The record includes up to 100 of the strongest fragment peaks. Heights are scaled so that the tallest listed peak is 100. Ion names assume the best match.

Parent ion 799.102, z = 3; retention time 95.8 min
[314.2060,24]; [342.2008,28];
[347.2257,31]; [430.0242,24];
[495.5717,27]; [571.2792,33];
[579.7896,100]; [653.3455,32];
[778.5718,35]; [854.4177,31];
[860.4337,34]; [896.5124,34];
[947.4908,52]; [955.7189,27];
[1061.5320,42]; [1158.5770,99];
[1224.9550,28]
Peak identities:
y2: 347.2257
y8: 860.4337
y9: 947.4908
y10: 1061.5320
y11: 1158.5770
y11^2+: 579.7896
b10: 896.5124
y11-NH3^2+: 571.2792
int LLD: 342.2008
Possible peptides: {"LVGQGASAVLLDLPNSGGEAQAK(lac)K": 0.35}
Precursor neutral mass: 2394.284 Da

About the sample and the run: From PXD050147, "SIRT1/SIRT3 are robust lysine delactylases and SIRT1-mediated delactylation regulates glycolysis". Biological source: Homo sapiens. HepG2 cell lysates were digested in solution with trypsin. Peptides were enriched with pan anti-Kla or pan anti-Kac antibody beads in NETN buffer, eluted with 0.1% TFA, and analysed label-free on a Q Exactive HF. Experimental condition: strain: HepG2; material: cells; health: hepatoblastoma; genotype: SIRT1 knockout; extract: lysine lactylation peptide enrichment (pan anti-Kla). Digestion protease: trypsin. MS/MS on Q Exactive HF, fragmentation by HCD.